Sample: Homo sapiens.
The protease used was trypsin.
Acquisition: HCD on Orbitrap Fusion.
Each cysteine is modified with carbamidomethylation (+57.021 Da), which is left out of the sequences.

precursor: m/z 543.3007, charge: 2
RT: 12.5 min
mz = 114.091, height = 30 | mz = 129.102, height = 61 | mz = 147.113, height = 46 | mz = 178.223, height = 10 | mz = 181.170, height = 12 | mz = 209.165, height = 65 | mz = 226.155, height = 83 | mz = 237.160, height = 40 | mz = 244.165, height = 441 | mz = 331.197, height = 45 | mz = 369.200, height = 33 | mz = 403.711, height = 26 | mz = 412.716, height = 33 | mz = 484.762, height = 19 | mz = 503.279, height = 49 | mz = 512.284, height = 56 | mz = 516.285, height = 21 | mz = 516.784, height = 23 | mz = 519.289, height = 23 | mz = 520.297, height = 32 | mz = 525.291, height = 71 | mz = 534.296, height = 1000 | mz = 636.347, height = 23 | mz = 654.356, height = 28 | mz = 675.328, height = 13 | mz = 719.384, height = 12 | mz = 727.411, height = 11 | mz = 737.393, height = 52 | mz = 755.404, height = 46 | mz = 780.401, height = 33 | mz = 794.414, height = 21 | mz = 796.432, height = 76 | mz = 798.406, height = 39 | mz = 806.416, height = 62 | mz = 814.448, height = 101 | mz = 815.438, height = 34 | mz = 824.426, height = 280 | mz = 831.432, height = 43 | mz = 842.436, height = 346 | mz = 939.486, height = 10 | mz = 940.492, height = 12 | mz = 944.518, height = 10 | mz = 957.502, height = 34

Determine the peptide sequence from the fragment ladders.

In neutral form, the 2+ precursor at m/z 543.3007 has a mass of 1084.587 Da.

y series, C-terminal end first, starting from the mass of water plus a proton (19.018):
y1 147.113: +128.095 = K
y2 244.165: +97.052 = P
y3 331.197: +87.032 = S
y? 675.328: +344.131 = a stretch of undetermined residues
y? 831.432: +156.104 = R
y? 944.518: +113.086 = L/I
From the last y ion to the intact peptide (MH+): 141.08 = V with the terminal +42.01

b series (read from the N-terminus; start 1.007, a proton):
b? 654.356: +653.349 = a stretch of undetermined residues
b? 755.404: +101.048 = T
b? 842.436: +87.032 = S
b? 939.486: +97.050 = P
Last b ion to MH+ minus water: 128.10 = K

Given the precursor mass, the b ion at 654.356 and the y ion at 675.328 break bonds that are 243.08 apart: perhaps D + Q, or E + N, or G + W (order unknown)

These steps get as far as [Acetyl]-VLR[243.08 Da]TSPK, leaving the gaps open. L = Leu or Ile.

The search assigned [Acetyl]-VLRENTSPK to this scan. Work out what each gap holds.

243.08: EN, 243.086 by calculation
Total: 1084.588 Da calculated, 1084.587 Da from the precursor.

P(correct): 85%
Annotated peaks:
114.091 a1
129.102 y1-H2O
147.113 y1
226.155 y2-H2O
237.160 b2-H2O
244.165 y2
331.197 y3
369.200 b6-H2O++
412.716 b7-H2O++
534.296 precursor-H2O++
636.347 b5-H2O
654.356 b5
675.328 y6
727.411 a6
737.393 b6-H2O
755.404 b6
824.426 b7-H2O
831.432 y7
842.436 b7
939.486 b8
940.492 b8 M+1
944.518 y8